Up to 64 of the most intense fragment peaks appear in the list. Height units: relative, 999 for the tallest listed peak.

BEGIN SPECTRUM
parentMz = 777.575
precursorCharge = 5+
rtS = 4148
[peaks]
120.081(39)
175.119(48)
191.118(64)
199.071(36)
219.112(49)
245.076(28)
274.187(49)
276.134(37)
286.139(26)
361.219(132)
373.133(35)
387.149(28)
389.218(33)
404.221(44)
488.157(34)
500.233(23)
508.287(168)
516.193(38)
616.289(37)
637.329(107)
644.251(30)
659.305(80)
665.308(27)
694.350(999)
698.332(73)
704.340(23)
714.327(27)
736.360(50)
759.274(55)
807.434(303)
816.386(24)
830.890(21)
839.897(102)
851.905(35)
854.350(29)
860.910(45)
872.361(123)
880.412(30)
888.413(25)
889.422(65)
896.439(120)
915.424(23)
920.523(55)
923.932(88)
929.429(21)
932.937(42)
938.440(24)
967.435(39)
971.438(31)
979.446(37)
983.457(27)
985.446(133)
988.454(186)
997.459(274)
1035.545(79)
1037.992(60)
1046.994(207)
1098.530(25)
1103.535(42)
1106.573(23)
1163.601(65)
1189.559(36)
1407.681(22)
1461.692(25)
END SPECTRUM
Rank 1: AFGINTDSLYHELSTAGSEVIGDVDEGADLLGEFSVR - high, 99%
PTMs: none
Calculated monoisotopic mass: 3882.8436 Da
Matched intensity: 79%
From protein: C-Jun-amino-terminal kinase-interacting protein 3 (MAPK8IP3, Q9UPT6)
Location: 374-410
Observed mass: 3882.839 Da
Residues whose order the peaks leave open: A1-F2, N5-L13, S14-A16, G22-D23, D25-E26
Ions assigned:
* 694.35 = y6
* 807.43 = y7
* 997.46 = b19^2
* 1046.99 = b20^2
* 988.45 = b19-H2O^2
* 508.29 = y4
* 361.22 = y3
* 896.44 = y17^2
* 637.33 = y5
* 839.90 = y16^2
* 923.93 = b18-H2O^2
* 1035.55 = y9
* 1163.60 = y11
* 889.42 = b17^2
* 191.12 = a2
* 1037.99 = b20-H2O^2
* 920.52 = y8
* 274.19 = y2
* 219.11 = b2
* 175.12 = y1
* 860.91 = b16^2
* 404.22 = y7^2
* 1103.54 = b21^2
* 932.94 = b18^2
* 120.08 = F immonium
* 276.13 = b3
* 1189.56 = b23^2
* 373.13 = int. DEGA
* 851.91 = b16-H2O^2
* 389.22 = b4
* 880.41 = b17-H2O^2
* 387.15 = int. GDVD
* 245.08 = int. DE
* 286.14 = int. IGD
* 1461.69 = b13
* 816.39 = b15-H2O^2
* 1106.57 = y10
* 704.34 = y13^2
* 1407.68 = y13
* 830.89 = y16-H2O^2

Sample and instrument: Sample species: Homo sapiens. The peptides result from digestion with trypsin. The fragments were produced by HCD.